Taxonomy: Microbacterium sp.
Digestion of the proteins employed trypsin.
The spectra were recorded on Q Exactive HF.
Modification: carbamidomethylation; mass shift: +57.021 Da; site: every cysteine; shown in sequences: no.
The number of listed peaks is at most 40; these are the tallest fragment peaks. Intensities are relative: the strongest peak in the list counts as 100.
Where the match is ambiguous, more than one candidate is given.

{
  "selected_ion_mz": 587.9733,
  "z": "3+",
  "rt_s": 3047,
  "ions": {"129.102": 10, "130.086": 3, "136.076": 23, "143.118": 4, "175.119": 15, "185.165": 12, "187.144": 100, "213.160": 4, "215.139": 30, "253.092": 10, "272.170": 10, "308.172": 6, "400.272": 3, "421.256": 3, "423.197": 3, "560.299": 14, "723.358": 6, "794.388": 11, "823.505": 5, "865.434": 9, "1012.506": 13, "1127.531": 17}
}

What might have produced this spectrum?
TLIGLHDFAAYCKPR
Confidence in the match: 99%

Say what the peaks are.
175.119: y1 | 272.170: y2 | 400.272: y3 | 560.299: y4 | 723.358: y5 | 794.388: y6 | 865.434: y7 | 1012.506: y8 | 1127.531: y9 | 215.139: b2 | 187.144: a2 | 253.092: internal HD | 308.172: internal GLH | 421.256: internal IGLH | 423.197: internal GLHD | 136.076: imm Y

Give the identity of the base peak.
The peak at m/z 187.144 is a2: the first 2 residues (TL), charge 1+, minus CO.

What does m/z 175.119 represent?
The ion y1 accounts for m/z 175.119: the last residue (R), charge 1+.